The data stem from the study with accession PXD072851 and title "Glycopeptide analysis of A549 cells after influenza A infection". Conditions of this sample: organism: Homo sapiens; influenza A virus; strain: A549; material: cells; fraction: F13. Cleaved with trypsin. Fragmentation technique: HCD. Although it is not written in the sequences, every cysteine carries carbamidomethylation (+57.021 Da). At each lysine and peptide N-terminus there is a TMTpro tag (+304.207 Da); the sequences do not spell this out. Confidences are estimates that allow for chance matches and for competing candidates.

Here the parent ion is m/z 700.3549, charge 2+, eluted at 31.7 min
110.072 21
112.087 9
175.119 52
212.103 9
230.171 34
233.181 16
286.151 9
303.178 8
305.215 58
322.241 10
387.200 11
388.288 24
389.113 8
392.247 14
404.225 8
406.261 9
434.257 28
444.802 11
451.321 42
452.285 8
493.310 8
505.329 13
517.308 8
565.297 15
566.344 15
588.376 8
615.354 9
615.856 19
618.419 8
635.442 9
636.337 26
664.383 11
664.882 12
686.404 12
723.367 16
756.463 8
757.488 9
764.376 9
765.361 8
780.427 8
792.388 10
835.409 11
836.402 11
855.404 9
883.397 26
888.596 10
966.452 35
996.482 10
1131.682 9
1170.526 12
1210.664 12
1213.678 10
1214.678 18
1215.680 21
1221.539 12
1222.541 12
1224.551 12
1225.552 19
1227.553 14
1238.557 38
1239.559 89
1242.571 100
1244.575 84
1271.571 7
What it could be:
  EMASCITQR (very strong, 99%)
Mods: only the fixed ones
Molecular formula: C50[13C]7H99N15[15N]2O19S2
Calculated mass: 1398.6920 Da
Precursor mass error: +2.3 ppm
Share of listed intensity explained: 29%
Bond coverage: 8 of 8
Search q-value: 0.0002
Neutral mass: 1398.695 Da
Matched peaks:
305.22	tag ion
175.12	y1+
966.45	y8+
434.26	b1+
883.40	b5+
636.34	b3+
723.37	b4+
565.30	b2+
387.20	y3-NH3+
835.41	y7+
996.48	b6+
406.26	a1+
764.38	y6+
855.40	a5+
286.15	y2-NH3+
112.09	immonium R-NH3
517.31	y4+
303.18	y2+
404.23	y3+